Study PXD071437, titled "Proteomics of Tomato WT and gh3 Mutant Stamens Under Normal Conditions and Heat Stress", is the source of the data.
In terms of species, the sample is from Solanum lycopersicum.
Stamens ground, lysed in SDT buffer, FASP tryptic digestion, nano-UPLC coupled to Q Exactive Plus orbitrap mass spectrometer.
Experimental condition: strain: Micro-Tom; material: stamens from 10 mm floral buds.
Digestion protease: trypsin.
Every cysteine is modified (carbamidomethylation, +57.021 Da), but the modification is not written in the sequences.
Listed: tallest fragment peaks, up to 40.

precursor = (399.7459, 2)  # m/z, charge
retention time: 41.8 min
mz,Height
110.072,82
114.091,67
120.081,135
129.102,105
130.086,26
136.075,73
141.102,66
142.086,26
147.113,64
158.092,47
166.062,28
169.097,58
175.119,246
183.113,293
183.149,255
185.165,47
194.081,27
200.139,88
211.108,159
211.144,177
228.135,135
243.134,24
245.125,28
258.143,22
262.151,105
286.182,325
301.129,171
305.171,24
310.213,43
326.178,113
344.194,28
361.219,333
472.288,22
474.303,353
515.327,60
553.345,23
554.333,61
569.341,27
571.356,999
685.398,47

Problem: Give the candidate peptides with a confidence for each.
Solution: {"LNPLVSR": 0.99}

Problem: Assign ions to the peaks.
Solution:
y1-NH3 158.092
y1 175.119
PL-CO internal 183.149
a2 200.139
b2-NH3 211.108
PL internal 211.144
b2 228.135
y2-NH3 245.125
y2 262.151
y5(2+) 286.182
PLV internal 310.213
y3-NH3 344.194
y3 361.219
y4 474.303
y5-H2O 553.345
y5-NH3 554.333
y5 571.356
y6 685.398

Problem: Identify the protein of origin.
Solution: malate dehydrogenase (A0A3Q7J519), residues 480 to 486.